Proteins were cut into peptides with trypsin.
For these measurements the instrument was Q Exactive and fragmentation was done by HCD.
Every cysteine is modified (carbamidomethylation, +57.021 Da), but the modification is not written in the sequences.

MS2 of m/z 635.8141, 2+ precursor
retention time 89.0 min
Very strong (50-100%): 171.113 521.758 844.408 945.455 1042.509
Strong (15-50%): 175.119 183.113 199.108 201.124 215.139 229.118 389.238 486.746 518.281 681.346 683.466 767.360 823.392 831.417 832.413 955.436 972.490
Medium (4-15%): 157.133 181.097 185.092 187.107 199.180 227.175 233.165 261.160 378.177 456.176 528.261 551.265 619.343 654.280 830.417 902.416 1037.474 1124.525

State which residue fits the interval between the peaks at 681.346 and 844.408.
With a residue mass of 163.063, tyrosine (Y) matches the gap of 163.062.

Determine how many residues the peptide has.
The peptide is 10 residues long.

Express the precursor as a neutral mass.
Mass (neutral) 1269.614 Da, computed as (m/z − 1.00728) × 2.

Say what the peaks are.
171.113 (int. PT-CO) | 181.097 (int. PT-H2O) | 199.108 (int. PT) | 201.124 (a2+) | 229.118 (b2+) | 389.238 (y3+) | 456.176 (int. YYE) | 518.281 (y4+) | 521.758 (y8++) | 654.280 (int. PTYYE) | 681.346 (y5+) | 767.360 (int. PTYYEL) | 844.408 (y6+) | 945.455 (y7+) | 1042.509 (y8+) | 1124.525 (b9+)

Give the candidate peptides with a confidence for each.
{"LDPTYYELEK": "99%"}

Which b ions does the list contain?
b2 and b9.

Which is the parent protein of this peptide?
Uncharacterized protein (aq_1060, O67159), residues 75 to 84.

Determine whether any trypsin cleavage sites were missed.
None present.